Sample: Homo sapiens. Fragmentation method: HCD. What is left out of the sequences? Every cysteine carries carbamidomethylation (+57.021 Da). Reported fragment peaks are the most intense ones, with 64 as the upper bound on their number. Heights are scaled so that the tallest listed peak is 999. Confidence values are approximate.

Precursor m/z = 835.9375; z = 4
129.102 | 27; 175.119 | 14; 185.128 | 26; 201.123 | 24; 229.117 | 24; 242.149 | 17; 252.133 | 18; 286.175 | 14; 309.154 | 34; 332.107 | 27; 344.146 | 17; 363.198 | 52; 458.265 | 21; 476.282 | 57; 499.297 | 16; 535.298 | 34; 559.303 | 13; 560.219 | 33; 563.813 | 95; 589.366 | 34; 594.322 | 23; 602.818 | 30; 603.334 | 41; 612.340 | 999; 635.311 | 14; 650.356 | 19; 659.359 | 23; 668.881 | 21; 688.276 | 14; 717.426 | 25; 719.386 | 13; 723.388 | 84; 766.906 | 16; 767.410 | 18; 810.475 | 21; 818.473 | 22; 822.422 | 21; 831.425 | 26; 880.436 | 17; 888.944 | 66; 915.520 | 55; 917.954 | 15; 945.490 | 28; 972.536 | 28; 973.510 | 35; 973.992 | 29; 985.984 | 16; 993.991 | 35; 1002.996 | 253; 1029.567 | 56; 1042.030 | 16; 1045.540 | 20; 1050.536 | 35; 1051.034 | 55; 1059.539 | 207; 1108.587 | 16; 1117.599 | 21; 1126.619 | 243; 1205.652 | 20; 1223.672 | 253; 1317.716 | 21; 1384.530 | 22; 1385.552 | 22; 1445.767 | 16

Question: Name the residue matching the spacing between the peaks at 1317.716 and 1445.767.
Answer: The peaks are 128.051 apart, matching glutamine (Q) with residue mass 128.059.

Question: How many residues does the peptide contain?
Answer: 32 residues long.

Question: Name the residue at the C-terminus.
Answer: Arginine, symbol R.

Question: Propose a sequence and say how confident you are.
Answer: TAKPHPSPTSLSLQSEDLDLPPGGPTQIISTR
Est. probability: 99%

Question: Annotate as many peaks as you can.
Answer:
y12²⁺	612.340
b19²⁺	1002.996
y12	1223.672
y11	1126.619
b20²⁺	1059.539
y11²⁺	563.813
b14²⁺	723.388
b17²⁺	888.944
y4	476.282
y10	1029.567
b20-NH3²⁺	1051.034
y8	915.520
y3	363.198
y12-H2O²⁺	603.334
b19-H2O²⁺	993.991
b20-H2O²⁺	1050.536
y5	589.366
b5	535.298
int PPGG	309.154
b12²⁺	602.818
b18²⁺	945.490
int SED	332.107
b16²⁺	831.425
y6	717.426
int DL	229.117
int SL	201.123
b13²⁺	659.359
y7	818.473
y13²⁺	668.881
b13	1317.716
y8²⁺	458.265
b11	1117.599
b16-H2O²⁺	822.422
y12-H2O	1205.652
b13-H2O²⁺	650.356
b15²⁺+i	767.410
int PPG	252.133
int LQ	242.149
int DLD	344.146
b15²⁺	766.906
b14	1445.767
y1	175.119
b7	719.386
b11²⁺	559.303

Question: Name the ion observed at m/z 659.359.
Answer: Peak m/z 659.359 -> b13²⁺: the first 13 residues (TAKPHPSPTSLSL), charge 2+.

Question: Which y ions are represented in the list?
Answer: y1, y3, y4, y5, y6, y7, y8, y10, y11, y12 and y13.

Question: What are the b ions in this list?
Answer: b5, b7, b11, b12, b13, b14, b15, b16, b17, b18, b19 and b20.

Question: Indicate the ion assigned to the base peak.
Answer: Assignment for m/z 612.340: y12²⁺, i.e. the last 12 residues (PPGGPTQIISTR), charge 2+.